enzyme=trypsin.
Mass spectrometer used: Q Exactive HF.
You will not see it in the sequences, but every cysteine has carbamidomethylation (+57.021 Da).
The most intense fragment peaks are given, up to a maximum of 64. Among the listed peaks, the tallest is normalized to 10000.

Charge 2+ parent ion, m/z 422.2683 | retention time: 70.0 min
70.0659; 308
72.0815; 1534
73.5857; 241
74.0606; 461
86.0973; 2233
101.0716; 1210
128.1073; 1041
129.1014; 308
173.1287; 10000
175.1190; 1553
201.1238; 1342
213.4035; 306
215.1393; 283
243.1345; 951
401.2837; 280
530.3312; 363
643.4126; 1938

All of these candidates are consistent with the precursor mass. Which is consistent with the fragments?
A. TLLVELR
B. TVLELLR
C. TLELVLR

Chosen: B (TVLELLR). b and y ions with a match: 2 for A, 5 for B and 2 for C.

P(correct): 98%
Explained peaks: 72.08 [immonium V]; 74.06 [a1]; 86.10 [immonium L/I]; 173.13 [a2]; 175.12 [y1]; 201.12 [b2]; 215.14 [int(LE-CO)]; 243.13 [int(LE)]; 401.28 [y3]; 530.33 [y4]; 643.41 [y5]